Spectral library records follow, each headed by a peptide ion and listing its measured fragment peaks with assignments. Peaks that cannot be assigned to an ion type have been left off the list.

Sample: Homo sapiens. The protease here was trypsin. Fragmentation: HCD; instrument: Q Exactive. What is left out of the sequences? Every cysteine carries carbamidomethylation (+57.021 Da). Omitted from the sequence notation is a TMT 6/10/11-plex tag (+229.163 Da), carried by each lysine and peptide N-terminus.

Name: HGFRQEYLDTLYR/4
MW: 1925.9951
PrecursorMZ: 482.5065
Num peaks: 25
120.081 12 imm. F
136.076 57 imm. Y
158.092 12 y1-17
175.119 46 y1
184.118 7 b1^2
230.170 32 tag ion
321.156 19 y2-17
328.845 15 b6^3
338.182 37 y2
355.700 5 b4-17^2
364.213 18 b4^2
367.228 12 b1
419.728 6 b5-17^2
424.250 5 b2
428.243 14 b5^2
451.266 24 y3
484.250 7 b6-17^2
492.764 100 b6^2
552.314 32 y4
574.295 28 b7^2
630.835 6 b8^2
649.330 8 y5-18
667.340 27 y5
670.341 14 y10-17^2
688.351 19 b9^2
Match confidence: very strong, 99%

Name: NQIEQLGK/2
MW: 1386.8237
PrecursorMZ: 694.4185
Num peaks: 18
230.170 100 tag ion
344.213 28 b1
376.275 33 y1
433.296 25 y2
444.277 11 a2
472.272 30 b2
546.383 5 y3
557.363 4 a3
585.356 16 b3
657.414 5 y4-17
674.441 11 y4
685.907 14 precursor-17^2
714.399 23 b4
785.474 4 y5-18
803.484 12 y5
842.455 17 b5
955.543 14 b6
1044.622 4 y7
Match confidence: very strong, 99%

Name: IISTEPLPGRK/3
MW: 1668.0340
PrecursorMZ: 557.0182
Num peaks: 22
230.170 100 tag ion
315.259 22 a1
335.216 24 y4-17^2
343.254 32 b1
343.729 16 y4^2
376.275 46 y1
448.797 72 y6^2
456.338 20 b2
543.371 15 b3
572.372 10 y3-17
607.360 9 y9^2
616.422 5 a4
626.407 14 b4-18
644.420 17 b4
663.901 14 y10^2
669.425 41 y4-17
686.451 10 y4
745.463 11 a5
773.460 53 b5
879.561 6 y6-17
896.587 17 y6
1213.711 10 y9
Match confidence: very strong, 99%

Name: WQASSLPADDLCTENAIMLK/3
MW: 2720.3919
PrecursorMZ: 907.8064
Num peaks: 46
133.043 6 imm. C(cam)
141.103 4 PA-28 internal
169.097 8 PA internal
186.088 5 NA internal
201.124 3 SL internal
230.171 41 tag ion
231.098 5 TE internal
244.076 3 CT-18 internal
262.086 4 CT internal
284.125 19 PAD internal
299.172 3 NAI internal
315.130 4 ENA internal
345.141 5 TEN internal
376.276 86 y1
388.255 3 a1
399.152 69 PADD internal
416.178 8 TENA internal
416.251 15 b1
489.361 64 y2
505.173 4 CTEN internal
512.236 12 PADDL internal
544.309 21 b2
587.352 4 a3
615.346 21 b3
620.402 89 y3
672.270 3 PADDLC internal
674.383 4 a4
684.368 5 b4-18
702.379 24 b4
733.486 50 y4
761.417 11 a5
771.401 31 b5-18
789.411 67 b5
804.523 14 y5
874.500 21 a6
884.484 32 b6-18
902.495 100 b6
918.568 13 y6
1047.610 7 y7
1070.589 7 b8
1148.657 7 y8
1185.613 9 b9
1300.640 32 b10
1308.683 4 y9
1413.726 12 b11
1573.750 4 b12
Match confidence: very strong, 99%

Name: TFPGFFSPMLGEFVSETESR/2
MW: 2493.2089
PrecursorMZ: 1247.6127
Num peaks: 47
120.081 13 imm. F
155.082 9 PG internal
158.093 5 y1-17
175.119 12 y1
201.106 3 PM-28 internal
229.101 6 PM internal
230.170 53 tag ion
245.124 6 y2-17
262.151 29 y2
302.150 15 FPG internal
303.223 34 a1
331.218 100 b1
342.185 4 PML internal
449.218 5 FPGF internal
450.292 44 a2
460.276 15 b2-18
478.287 70 b2
492.242 18 y4
528.250 5 PMLGE internal
536.251 3 PGFFS internal
632.361 15 b4
675.318 5 PMLGEF internal
708.317 11 y6
751.435 24 a5
779.430 23 b5
807.386 6 y7
898.504 11 a6
926.499 17 b6
954.454 16 y8
985.536 5 a7
995.519 5 b7-18
1013.531 22 b7
1140.518 16 y10
1239.109 6 precursor-17^2
1241.625 8 b9
1253.604 8 y11
1354.706 4 b10
1384.644 4 y12
1481.696 33 y13
1540.771 4 b12
1568.727 18 y14
1715.797 12 y15
1862.863 4 y16
1919.887 6 y17
1999.926 5 y18-17
2016.939 29 y18
2164.006 6 y19
Match confidence: very strong, 99%

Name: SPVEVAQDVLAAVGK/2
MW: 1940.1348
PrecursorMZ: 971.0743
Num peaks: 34
169.133 11 PV-28 internal
197.129 12 PV internal
229.118 7 VE internal
230.170 100 tag ion
289.207 23 a1
315.131 8 AQD internal
317.202 53 b1
326.171 19 PVE internal
376.275 48 y1
425.240 11 PVEV internal
433.297 62 y2
485.329 15 a3
513.324 19 b3
532.365 38 y3
603.405 34 y4
614.371 13 a4
642.366 65 b4
674.440 31 y5
713.441 8 a5
741.435 39 b5
787.524 25 y6
812.471 21 b6
886.592 23 y7
940.527 8 b7
1001.619 13 y8
1055.557 43 b8
1129.678 13 y9
1154.627 24 b9
1200.716 19 y10
1267.710 17 b10
1299.783 9 y11
1338.746 18 b11
1409.785 12 b12
1624.949 8 y14
Match confidence: very strong, 99%